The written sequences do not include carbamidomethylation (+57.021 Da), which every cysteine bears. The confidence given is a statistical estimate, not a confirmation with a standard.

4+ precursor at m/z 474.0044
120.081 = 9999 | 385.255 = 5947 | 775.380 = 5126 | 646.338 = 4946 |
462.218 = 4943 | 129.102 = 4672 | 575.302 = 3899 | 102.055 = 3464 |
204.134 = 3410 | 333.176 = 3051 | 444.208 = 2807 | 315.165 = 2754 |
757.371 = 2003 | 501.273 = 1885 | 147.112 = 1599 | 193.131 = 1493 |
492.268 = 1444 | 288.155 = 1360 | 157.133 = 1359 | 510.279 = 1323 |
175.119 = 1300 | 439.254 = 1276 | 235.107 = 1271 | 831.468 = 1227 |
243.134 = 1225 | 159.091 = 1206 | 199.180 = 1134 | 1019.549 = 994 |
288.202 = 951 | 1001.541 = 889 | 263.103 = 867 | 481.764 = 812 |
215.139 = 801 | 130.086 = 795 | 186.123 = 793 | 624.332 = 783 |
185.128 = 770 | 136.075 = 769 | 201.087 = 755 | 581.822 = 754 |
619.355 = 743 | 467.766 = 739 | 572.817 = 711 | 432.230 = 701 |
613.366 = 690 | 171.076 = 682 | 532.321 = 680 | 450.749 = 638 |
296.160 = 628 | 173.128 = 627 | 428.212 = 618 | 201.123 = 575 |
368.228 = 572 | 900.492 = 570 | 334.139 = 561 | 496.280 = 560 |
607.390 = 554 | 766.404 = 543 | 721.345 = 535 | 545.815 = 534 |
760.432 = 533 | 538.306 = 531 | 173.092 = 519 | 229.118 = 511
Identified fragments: 147.112 y(1); 204.134 y(2); 333.176 y(3); 462.218 y(4); 575.302 y(5); 288.155 y(5)++; 646.338 y(6); 775.380 y(7); 129.102 b(2)++; 613.366 b(5); 760.432 b(6); 831.468 b(7); 1019.549 b(9); 510.279 b(9)++; 624.332 b(11)++; 130.086 y(1)-NH3; 186.123 y(2)-H2O; 315.165 y(3)-H2O; 444.208 y(4)-H2O; 757.371 y(7)-H2O; 900.492 b(8)-H2O; 450.749 b(8)-H2O++; 1001.541 b(9)-H2O; 501.273 b(9)-H2O++; 157.133 int AL-CO; 173.092 int EA-CO; 173.128 int TV-CO; 185.128 int AL; 201.087 int EA; 201.123 int TV; 215.139 int LE-CO; 229.118 int VE; 235.107 int DF-CO; 243.134 int LE; 263.103 int DF; 334.139 int DFA; 102.055 imm. E; 120.081 imm. F
Proposed sequence: KKLQDFASTVEALEEGK
Confidence: very high
Other contenders: none
Modified residues: none
Calculated monoisotopic mass: 1891.9891 Da
Mass error: -0.3 ppm
Bonds covered: 12 of 16
Source protein: Myosin-11 (MYH11, P35749)
Residues: 1378-1394
Taxon: Homo sapiens
Precursor neutral mass: 1891.988 Da
Residues whose order the peaks leave open: L3-D5, S8-T9

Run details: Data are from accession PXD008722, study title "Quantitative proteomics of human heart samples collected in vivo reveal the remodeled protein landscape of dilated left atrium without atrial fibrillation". The sample was sourced from Homo sapiens. Enzyme used for proteolysis: trypsin. Fragment spectra were generated by HCD and measured on Q Exactive.